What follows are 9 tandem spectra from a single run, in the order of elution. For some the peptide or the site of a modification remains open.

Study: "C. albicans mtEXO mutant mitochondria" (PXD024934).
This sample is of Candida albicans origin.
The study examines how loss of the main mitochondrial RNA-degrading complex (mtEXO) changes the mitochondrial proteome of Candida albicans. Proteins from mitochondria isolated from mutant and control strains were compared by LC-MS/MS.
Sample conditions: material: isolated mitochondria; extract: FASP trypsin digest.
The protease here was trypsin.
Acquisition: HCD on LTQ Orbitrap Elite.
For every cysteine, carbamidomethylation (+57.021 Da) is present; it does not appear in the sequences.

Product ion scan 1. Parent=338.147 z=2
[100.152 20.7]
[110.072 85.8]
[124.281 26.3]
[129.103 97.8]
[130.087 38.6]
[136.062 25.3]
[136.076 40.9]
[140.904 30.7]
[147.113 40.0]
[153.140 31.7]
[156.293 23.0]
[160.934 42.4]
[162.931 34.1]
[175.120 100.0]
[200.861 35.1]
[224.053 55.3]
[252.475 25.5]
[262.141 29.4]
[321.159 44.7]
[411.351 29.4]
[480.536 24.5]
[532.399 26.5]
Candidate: not identified

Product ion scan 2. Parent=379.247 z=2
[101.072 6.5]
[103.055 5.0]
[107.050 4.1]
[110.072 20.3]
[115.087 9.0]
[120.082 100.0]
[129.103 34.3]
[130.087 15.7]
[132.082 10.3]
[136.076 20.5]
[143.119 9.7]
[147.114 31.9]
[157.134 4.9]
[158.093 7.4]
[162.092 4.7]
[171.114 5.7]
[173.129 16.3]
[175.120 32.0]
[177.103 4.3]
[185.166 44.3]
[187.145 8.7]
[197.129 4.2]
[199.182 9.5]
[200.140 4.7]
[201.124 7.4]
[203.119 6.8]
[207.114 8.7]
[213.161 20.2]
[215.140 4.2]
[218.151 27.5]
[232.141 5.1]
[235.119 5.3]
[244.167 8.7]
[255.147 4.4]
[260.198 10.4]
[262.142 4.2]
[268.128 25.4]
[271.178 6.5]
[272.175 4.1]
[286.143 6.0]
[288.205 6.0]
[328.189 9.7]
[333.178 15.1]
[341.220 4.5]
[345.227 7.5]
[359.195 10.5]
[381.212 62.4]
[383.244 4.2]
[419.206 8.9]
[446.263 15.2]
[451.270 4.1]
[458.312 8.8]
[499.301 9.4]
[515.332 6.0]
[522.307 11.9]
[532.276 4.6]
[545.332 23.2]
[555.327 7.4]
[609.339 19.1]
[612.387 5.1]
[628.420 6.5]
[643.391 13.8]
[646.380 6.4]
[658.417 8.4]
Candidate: VLVLDAK - 0.98
Elemental formula: C35H64N8O10
Explained peaks: 129.103 [y(1)-H2O], 130.087 [y(1)-NH3], 147.114 [y(1)], 185.166 [a(2)], 200.140 [y(2)-H2O], 201.124 [y(2)-NH3], 213.161 [b(2)], 218.151 [y(2)], 328.189 [VLD internal], 333.178 [y(3)], 446.263 [y(4)], 545.332 [y(5)], 658.417 [y(6)]

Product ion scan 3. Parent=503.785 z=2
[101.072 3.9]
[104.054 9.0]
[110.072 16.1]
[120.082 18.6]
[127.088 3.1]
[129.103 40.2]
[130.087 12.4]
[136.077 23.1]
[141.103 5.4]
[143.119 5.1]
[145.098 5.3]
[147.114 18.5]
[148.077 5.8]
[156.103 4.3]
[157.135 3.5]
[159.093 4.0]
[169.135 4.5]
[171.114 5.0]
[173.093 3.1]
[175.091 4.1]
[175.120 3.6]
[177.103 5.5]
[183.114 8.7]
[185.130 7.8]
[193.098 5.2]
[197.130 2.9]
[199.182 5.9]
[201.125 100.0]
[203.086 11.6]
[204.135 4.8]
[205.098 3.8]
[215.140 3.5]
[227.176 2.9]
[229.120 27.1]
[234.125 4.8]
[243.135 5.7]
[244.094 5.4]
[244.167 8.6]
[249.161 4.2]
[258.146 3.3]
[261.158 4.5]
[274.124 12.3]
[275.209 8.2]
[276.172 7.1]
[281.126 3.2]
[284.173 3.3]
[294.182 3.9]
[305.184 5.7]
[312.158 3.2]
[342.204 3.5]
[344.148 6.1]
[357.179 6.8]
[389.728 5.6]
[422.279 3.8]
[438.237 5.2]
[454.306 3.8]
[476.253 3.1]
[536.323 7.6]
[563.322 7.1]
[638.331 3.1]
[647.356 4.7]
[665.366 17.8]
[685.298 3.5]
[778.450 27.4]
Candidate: DLLENFKK - 0.95
Elemental formula: C46H75N11O14
Explained peaks: 120.082 [F immonium], 129.103 [y(1)-H2O], 130.087 [y(1)-NH3], 147.114 [y(1)], 199.182 [LL-CO internal], 201.125 [a(2)], 215.140 [LE-CO internal], 227.176 [LL internal], 229.120 [b(2)], 243.135 [LE internal], 244.094 [EN internal], 275.209 [y(2)], 276.172 [FK internal], 342.204 [b(3)], 357.179 [LEN internal], 389.728 [y(6)^2], 422.279 [y(3)], 536.323 [y(4)], 647.356 [y(5)-H2O], 665.366 [y(5)], 778.450 [y(6)]

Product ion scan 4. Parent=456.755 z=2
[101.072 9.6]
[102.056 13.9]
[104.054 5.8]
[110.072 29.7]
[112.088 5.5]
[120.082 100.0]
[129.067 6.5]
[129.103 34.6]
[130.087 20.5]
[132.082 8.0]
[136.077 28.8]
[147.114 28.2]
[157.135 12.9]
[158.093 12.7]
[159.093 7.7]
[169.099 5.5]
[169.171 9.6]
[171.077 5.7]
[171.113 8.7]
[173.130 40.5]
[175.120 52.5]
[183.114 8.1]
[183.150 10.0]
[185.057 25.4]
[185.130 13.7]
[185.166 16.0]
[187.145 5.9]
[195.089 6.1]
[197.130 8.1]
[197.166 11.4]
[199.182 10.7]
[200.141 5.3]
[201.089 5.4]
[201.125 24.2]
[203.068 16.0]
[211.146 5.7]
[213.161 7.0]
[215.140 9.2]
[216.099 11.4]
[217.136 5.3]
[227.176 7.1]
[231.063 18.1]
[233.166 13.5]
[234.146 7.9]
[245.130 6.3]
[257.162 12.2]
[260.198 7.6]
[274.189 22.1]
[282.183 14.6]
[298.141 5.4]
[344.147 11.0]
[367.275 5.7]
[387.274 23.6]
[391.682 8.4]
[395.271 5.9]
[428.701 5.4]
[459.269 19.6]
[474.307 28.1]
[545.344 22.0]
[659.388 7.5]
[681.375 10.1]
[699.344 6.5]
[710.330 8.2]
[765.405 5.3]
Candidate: no confident match
Part of the spectrum fits: DDLFNTNASIVR/3 at m/z 455.57, with 175.120 [y(1)], 231.063 [b(2)], 274.189 [y(2)], 344.147 [b(3)], 387.274 [y(3)], 474.307 [y(4)], 545.344 [y(5)], 659.388 [y(6)]

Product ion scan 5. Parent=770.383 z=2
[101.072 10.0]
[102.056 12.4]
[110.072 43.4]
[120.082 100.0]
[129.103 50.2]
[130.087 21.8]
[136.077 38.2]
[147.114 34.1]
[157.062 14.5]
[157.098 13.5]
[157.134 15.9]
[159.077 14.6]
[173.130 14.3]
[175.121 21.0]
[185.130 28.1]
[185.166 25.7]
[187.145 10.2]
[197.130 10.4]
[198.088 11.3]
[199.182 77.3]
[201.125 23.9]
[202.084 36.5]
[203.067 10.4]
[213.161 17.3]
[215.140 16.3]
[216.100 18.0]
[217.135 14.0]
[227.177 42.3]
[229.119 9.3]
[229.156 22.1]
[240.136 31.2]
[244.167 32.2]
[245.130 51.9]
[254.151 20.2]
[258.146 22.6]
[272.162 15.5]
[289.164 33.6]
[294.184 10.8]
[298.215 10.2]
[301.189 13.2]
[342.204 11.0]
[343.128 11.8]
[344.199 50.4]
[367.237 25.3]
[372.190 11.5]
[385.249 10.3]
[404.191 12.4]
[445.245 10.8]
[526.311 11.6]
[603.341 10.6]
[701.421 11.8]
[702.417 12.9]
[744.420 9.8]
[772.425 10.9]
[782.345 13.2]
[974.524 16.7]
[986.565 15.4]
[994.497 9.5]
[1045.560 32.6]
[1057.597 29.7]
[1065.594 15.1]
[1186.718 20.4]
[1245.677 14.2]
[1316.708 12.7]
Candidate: not identified

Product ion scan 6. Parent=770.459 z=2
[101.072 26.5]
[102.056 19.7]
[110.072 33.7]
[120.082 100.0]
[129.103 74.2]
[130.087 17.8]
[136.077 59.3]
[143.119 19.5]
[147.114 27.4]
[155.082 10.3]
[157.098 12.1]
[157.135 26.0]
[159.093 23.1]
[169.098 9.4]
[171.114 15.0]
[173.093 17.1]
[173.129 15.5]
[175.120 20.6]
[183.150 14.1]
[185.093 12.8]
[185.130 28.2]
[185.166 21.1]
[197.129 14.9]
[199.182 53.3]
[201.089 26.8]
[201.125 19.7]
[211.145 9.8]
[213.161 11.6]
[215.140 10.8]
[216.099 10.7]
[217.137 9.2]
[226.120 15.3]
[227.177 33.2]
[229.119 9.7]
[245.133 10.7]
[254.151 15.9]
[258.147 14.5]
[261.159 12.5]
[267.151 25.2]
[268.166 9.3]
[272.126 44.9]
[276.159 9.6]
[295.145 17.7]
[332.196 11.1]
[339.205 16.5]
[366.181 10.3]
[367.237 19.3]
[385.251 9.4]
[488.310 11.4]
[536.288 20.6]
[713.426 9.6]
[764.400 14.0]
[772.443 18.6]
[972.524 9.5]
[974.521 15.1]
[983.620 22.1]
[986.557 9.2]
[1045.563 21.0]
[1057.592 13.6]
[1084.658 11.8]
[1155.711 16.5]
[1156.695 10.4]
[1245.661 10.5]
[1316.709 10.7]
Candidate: EAAIATPSLLDVLVK - 0.85
Elemental formula: C70H122N16O22
Explained peaks: 102.056 [a(1)], 129.103 [y(1)-H2O], 130.087 [y(1)-NH3], 147.114 [y(1)], 173.093 [a(2)], 201.089 [b(2)], 272.126 [b(3)], 983.620 [y(9)], 1155.711 [y(11)]

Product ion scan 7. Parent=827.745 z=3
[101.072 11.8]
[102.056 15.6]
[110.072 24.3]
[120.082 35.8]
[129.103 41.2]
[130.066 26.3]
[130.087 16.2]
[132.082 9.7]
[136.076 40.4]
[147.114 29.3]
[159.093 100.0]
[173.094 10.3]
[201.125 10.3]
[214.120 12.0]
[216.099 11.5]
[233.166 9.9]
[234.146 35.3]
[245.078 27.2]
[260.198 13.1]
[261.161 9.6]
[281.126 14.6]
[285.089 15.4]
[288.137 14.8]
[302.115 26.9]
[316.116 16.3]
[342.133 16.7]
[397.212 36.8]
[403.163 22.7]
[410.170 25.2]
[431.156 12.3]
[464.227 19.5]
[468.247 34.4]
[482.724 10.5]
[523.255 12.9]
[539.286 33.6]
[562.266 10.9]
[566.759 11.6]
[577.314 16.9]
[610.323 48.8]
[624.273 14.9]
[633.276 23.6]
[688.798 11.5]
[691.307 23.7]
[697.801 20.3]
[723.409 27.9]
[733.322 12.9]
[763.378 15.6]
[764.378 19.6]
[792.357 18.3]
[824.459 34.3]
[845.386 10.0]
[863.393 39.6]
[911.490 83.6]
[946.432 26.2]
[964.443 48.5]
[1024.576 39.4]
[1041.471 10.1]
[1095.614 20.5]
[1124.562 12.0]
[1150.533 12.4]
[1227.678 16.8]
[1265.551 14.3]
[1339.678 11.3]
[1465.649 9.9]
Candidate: (ac)-THEIYSYSLEDLDKLEQDLK - 0.75
Explained peaks: 101.072 [Q immonium], 102.056 [E immonium], 110.072 [H immonium], 129.103 [y(1)-H2O], 130.087 [y(1)-NH3], 136.076 [Y immonium], 147.114 [y(1)], 260.198 [y(2)], 281.126 [b(2)], 410.170 [b(3)], 523.255 [b(4)]

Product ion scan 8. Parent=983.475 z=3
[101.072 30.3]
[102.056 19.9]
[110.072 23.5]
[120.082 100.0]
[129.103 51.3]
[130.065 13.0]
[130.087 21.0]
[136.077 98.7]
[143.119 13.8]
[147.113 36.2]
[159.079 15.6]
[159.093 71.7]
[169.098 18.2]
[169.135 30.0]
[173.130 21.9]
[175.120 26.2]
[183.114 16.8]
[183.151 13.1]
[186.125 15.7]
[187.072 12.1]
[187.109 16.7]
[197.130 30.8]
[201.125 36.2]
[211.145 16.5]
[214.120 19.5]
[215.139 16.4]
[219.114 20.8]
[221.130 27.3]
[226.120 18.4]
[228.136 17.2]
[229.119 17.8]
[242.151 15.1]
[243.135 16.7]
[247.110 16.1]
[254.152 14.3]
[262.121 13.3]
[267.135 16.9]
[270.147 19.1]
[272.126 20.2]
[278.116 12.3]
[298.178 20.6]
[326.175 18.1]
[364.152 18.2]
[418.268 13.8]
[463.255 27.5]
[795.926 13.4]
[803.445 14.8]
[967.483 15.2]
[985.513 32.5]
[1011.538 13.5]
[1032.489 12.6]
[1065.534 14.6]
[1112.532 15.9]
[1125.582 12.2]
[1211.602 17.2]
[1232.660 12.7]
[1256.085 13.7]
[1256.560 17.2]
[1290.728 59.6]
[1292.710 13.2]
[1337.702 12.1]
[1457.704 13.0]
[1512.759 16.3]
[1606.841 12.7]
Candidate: unassigned

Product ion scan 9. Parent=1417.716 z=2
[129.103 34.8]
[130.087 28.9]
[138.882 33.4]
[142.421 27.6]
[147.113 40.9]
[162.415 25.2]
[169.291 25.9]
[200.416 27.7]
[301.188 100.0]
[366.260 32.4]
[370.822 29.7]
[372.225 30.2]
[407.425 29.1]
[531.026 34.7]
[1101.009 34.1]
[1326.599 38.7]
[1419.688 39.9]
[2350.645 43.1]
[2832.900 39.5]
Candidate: unknown